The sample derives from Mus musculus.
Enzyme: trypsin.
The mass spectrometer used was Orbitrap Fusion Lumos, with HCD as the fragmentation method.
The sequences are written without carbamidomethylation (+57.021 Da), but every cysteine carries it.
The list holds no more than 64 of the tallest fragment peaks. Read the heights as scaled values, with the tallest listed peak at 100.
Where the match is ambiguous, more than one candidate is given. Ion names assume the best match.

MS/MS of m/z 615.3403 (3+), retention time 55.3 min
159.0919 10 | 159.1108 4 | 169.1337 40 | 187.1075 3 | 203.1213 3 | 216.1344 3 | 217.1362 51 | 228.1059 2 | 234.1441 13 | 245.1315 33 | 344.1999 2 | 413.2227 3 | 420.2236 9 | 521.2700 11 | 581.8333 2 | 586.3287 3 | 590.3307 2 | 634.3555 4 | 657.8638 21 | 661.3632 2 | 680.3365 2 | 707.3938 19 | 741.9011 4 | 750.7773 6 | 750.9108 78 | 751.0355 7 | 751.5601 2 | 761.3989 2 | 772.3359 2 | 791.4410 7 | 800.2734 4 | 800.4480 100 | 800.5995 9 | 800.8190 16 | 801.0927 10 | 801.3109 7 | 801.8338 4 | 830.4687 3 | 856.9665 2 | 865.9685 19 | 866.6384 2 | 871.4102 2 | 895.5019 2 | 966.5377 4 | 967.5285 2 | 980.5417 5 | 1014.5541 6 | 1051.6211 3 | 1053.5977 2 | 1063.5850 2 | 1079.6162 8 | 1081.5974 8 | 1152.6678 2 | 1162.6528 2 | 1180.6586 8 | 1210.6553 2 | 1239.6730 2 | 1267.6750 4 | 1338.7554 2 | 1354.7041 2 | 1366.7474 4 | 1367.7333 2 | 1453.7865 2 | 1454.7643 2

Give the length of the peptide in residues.
The peptide is 17 residues long.

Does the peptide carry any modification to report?
None to report.

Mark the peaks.
| m/z | ion |
|---|---|
| 159.0919 | imm(W) |
| 159.1108 | internal VS-CO |
| 187.1075 | internal VS |
| 216.1344 | y2-H2O |
| 217.1362 | a2 |
| 234.1441 | y2 |
| 245.1315 | b2 |
| 344.1999 | b3 |
| 413.2227 | b4-H2O |
| 420.2236 | y3 |
| 521.2700 | y4 |
| 634.3555 | y5 |
| 657.8638 | y12++ |
| 707.3938 | y13++ |
| 741.9011 | y14-H2O++ |
| 750.9108 | y14++ |
| 791.4410 | y15-H2O++ |
| 800.4480 | y15++ |
| 856.9665 | y16-H2O++ |
| 865.9685 | y16++ |
| 1210.6553 | b12 |

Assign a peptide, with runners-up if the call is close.
- LMVSVSGRPSPVITWSK (99%)

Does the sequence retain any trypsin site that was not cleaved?
None.

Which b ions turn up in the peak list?
b2, b3 and b12.

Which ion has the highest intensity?
That peak, m/z 800.4480, is y15++: the last 15 residues (VSVSGRPSPVITWSK), charge 2+.

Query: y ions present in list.
y2, y3, y4, y5, y12, y13, y14, y15 and y16.